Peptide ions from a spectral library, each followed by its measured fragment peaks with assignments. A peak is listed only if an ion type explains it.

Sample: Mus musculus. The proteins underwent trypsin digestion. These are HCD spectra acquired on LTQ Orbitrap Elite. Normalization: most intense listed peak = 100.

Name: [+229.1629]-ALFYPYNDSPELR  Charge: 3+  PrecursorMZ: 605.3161
mz[102.055]=5.3 "imm(E)", mz[120.080]=14.0 "imm(F)", mz[136.076]=83.6 "imm(Y)", mz[158.093]=5.4 "y1-NH3", mz[175.119]=17.4 "y1",
mz[227.102]=13.3 "PE internal", mz[230.076]=4.3 "ND internal", mz[230.171]=28.1 "whole tag", mz[233.128]=17.8 "YP-CO internal", mz[257.652]=4.7 "y4 2+",
mz[261.123]=5.8 "YP internal", mz[271.177]=6.3 "y2-NH3", mz[273.212]=9.7 "a1", mz[288.203]=29.7 "y2", mz[301.208]=42.6 "b1",
mz[340.188]=4.7 "PEL internal", mz[386.297]=11.9 "a2", mz[414.292]=68.9 "b2", mz[497.275]=8.5 "y4-NH3", mz[514.299]=17.9 "y4",
mz[533.366]=19.5 "a3", mz[561.359]=100.0 "b3", mz[601.333]=40.2 "y5", mz[696.427]=18.8 "a4", mz[716.354]=6.9 "y6",
mz[724.423]=43.0 "b4", mz[813.374]=4.4 "y7-NH3", mz[830.394]=21.6 "y7", mz[993.467]=12.2 "y8", mz[1090.506]=6.4 "y9"
Posterior probability: 99%

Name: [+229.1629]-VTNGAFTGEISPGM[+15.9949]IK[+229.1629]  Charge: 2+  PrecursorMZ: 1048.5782
mz[120.081]=11.3 "imm(F)", mz[230.170]=100.0 "whole tag", mz[301.244]=26.7 "a1", mz[329.239]=23.1 "b1", mz[376.275]=28.6 "y1",
mz[430.285]=12.2 "b2", mz[489.359]=9.0 "y2", mz[544.330]=12.5 "b3", mz[601.353]=22.7 "b4", mz[644.394]=21.3 "a5",
mz[672.386]=28.2 "b5", mz[726.467]=47.2 "y5-CH4SO", mz[791.458]=11.9 "a6", mz[819.465]=11.6 "b6", mz[920.511]=10.4 "b7",
mz[1106.566]=20.0 "b9"
Posterior probability: 98%

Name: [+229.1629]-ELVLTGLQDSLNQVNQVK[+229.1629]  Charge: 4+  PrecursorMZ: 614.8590
mz[101.071]=7.9 "imm(Q)", mz[228.132]=8.1 "LN internal", mz[230.170]=53.7 "whole tag", mz[243.108]=11.6 "NQ internal", mz[359.214]=15.4 "b1",
mz[376.275]=100.0 "y1", mz[472.296]=34.0 "b2", mz[475.340]=30.8 "y2", mz[543.370]=12.3 "a3", mz[571.365]=81.4 "b3",
mz[603.407]=18.1 "y3", mz[684.459]=31.3 "b4", mz[717.445]=23.8 "y4", mz[785.500]=16.9 "b5", mz[816.514]=9.9 "y5",
mz[824.507]=13.3 "b6-H2O", mz[842.521]=37.5 "b6"
Posterior probability: 99%

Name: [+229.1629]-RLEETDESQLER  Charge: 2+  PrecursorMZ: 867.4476
mz[101.071]=9.7 "imm(Q)", mz[102.056]=5.5 "imm(E)", mz[112.087]=14.2 "imm(R-NH3)", mz[158.092]=18.2 "y1-NH3", mz[175.119]=100.0 "y1",
mz[215.138]=7.6 "LE-CO internal", mz[230.170]=27.3 "whole tag", mz[243.136]=14.2 "LE internal", mz[287.135]=9.4 "y2-NH3", mz[386.272]=23.2 "b1",
mz[400.218]=7.8 "y3-NH3", mz[417.250]=7.9 "y3", mz[482.331]=10.9 "b2-NH3", mz[487.263]=53.7 "b6 2+", mz[551.786]=17.3 "b7 2+",
mz[586.292]=10.1 "b8-H2O 2+", mz[611.375]=13.3 "b3-NH3", mz[628.392]=10.4 "b3", mz[632.335]=31.6 "y5", mz[650.329]=12.5 "b9-H2O 2+",
mz[659.325]=15.3 "b9 2+", mz[740.410]=14.9 "b4-NH3", mz[743.377]=10.7 "y6-H2O", mz[761.380]=57.1 "y6", mz[858.439]=10.3 "parent-H2O 2+",
mz[858.940]=54.7 "parent-NH3 2+", mz[956.491]=28.9 "b6-NH3", mz[973.510]=49.0 "b6", mz[977.441]=7.7 "y8", mz[1085.526]=11.8 "b7-NH3",
mz[1102.575]=9.6 "b7", mz[1106.490]=9.2 "y9", mz[1171.579]=7.6 "b8-H2O", mz[1189.580]=7.9 "b8", mz[1235.528]=12.8 "y10",
mz[1289.643]=12.6 "a9", mz[1299.660]=8.1 "b9-H2O", mz[1317.662]=9.1 "b9", mz[1348.616]=18.2 "y11", mz[1559.757]=15.1 "b11"
Posterior probability: 99%